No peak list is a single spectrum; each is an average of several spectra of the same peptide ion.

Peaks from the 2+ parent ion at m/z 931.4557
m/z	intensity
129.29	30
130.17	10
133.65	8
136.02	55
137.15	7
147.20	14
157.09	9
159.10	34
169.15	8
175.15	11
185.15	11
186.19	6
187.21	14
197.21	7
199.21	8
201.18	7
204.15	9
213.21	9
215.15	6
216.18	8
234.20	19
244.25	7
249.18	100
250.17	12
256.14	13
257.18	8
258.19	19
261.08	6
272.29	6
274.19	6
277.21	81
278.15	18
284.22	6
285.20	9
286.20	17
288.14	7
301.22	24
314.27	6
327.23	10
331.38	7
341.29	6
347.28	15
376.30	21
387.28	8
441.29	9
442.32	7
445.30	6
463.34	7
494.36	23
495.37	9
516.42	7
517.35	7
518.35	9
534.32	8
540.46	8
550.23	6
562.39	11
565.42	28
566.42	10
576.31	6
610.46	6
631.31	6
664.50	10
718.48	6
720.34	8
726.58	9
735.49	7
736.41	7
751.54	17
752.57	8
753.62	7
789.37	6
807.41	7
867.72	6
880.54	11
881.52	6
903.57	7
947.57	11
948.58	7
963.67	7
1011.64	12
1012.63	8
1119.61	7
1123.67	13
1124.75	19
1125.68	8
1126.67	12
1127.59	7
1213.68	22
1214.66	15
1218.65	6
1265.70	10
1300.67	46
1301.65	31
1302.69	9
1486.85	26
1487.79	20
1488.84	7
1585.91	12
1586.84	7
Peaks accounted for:
129.29 y1-H2O
147.20 y1
159.10 imm W
216.18 y2-H2O
234.20 y2
249.18 a2
277.21 b2
347.28 y3
376.30 b3
494.36 y4
495.37 y4 iso1
534.32 a4
562.39 b4
565.42 y5
566.42 y5 iso1
631.31 b5-H2O
664.50 y6
718.48 b6-H2O
736.41 b6
751.54 y7
752.57 y7 iso1
880.54 y8
881.52 y8 iso1
1011.64 y9
1012.63 y9 iso1
1126.67 y10
1127.59 y10 iso1
1213.68 y11
1214.66 y11 iso1
1300.67 y12
1301.65 y12 iso1
1486.85 y13
1487.79 y13 iso1
1585.91 y14
1586.84 y14 iso1
Likeliest peptide: YIVWSSDMESVAFLSK, high, 99%
PTMs: none | Elemental formula: C86H128N18O26S | Intensity explained: 53% | Bond coverage: 14 of 15 | Order not shown by the fragments: Y1-I2

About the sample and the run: Taxonomy: Zea mays. MS/MS fragmentation: HCD. Fragment masses are of low resolution, good to about 0.5 m/z.